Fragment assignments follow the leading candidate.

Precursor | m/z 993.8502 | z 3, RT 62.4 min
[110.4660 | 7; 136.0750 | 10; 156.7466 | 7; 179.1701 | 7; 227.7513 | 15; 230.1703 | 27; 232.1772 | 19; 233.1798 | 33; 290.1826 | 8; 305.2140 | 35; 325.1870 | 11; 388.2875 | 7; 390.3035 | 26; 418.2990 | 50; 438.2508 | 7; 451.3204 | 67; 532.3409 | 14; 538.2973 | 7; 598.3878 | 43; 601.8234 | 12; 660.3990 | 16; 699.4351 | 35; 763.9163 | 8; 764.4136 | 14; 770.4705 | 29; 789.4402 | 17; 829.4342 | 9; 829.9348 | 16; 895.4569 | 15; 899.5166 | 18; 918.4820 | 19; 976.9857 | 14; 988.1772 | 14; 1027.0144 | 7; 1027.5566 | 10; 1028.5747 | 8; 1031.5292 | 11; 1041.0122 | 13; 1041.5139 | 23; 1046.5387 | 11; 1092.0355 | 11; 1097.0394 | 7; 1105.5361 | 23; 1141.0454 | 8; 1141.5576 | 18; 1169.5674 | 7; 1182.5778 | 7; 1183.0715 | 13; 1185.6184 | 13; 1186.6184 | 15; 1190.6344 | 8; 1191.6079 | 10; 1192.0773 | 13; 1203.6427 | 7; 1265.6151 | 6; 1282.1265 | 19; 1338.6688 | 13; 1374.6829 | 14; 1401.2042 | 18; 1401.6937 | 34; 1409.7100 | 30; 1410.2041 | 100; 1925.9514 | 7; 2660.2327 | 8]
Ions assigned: imm. Y at 136.0750, intact tag at 305.2140, a1 at 390.3035, b1 at 418.2990, y1 at 451.3204, b2 at 532.3409, y2 at 598.3878, b7^2 at 601.8234, b3 at 660.3990, y3 at 699.4351, b10^2 at 764.4136, y4 at 770.4705, b4 at 789.4402, b11^2 at 829.9348, b12^2 at 895.4569, y5 at 899.5166, b5 at 918.4820, b13^2 at 976.9857, p-17^3 at 988.1772, y6 at 1027.5566, y14^2 at 1031.5292, b14^2 at 1041.0122, b14^2 M+1 at 1041.5139, b6 at 1046.5387, b15^2 at 1105.5361, b16^2 at 1141.0454, b17-18^2 at 1182.5778, b17-17^2 at 1183.0715, b7-17 at 1185.6184, b7-17 M+1 at 1186.6184, y7 at 1190.6344
Candidates:
1) [+304.2071]-INQEEQRPVQ[+0.9840]MMYQEATFK[+304.2071] (0.65)
2) [+304.2071]-INQEEQRPVQMMYQ[+0.9840]EATFK[+304.2071] (0.05)

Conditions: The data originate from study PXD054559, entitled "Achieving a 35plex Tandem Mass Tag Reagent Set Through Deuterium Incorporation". The specimen is from Homo sapiens. Sample details: material: cells. Digested with trypsin. Acquired with HCD fragmentation.